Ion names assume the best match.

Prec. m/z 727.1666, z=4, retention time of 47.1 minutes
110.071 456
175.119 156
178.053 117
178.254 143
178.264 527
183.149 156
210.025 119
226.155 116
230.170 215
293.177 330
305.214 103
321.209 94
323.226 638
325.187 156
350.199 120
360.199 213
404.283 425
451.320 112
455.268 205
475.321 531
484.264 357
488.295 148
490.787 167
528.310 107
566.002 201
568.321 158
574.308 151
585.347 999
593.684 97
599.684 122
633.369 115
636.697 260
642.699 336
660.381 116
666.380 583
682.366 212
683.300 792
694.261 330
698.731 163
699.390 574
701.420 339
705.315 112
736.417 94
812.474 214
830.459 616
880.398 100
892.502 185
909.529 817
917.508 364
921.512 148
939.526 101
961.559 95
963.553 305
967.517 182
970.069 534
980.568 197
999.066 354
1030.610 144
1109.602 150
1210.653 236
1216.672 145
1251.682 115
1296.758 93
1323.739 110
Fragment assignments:
| m/z | ion |
|---|---|
| 110.071 | imm. H |
| 175.119 | y1 |
| 305.214 | whole tag |
| 325.187 | int PLN |
| 360.199 | y3 |
| 404.283 | b1 |
| 475.321 | b2 |
| 484.264 | b6^2+ |
| 574.308 | b8-H2O^2+ |
| 701.420 | b4 |
| 830.459 | b5 |
| 939.526 | a6 |
| 961.559 | y15-NH3^2+ |
| 967.517 | b6 |
| 970.069 | y15^2+ |
| 1251.682 | y20^2+ |
Match: [+304.2071]-VAPEEHPTLLTEAPLNPK[+304.2071]ANR
Conf.: 0.90
Lower-ranked matches: -
PTMs: a TMTpro tag on the N-terminus and a TMTpro tag on K18; Mass error: +1.9 ppm; Share of listed intensity explained: 27%; Bond coverage: 7 of 20; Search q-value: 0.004; Observed mass: 2904.637 Da

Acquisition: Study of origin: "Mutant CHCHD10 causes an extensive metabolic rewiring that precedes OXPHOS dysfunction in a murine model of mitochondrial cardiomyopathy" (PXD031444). Material from Mus musculus was analysed. Conditions of this sample: material: heart. The digesting enzyme was trypsin. MS2 spectra: HCD, acquired on Orbitrap Fusion Lumos.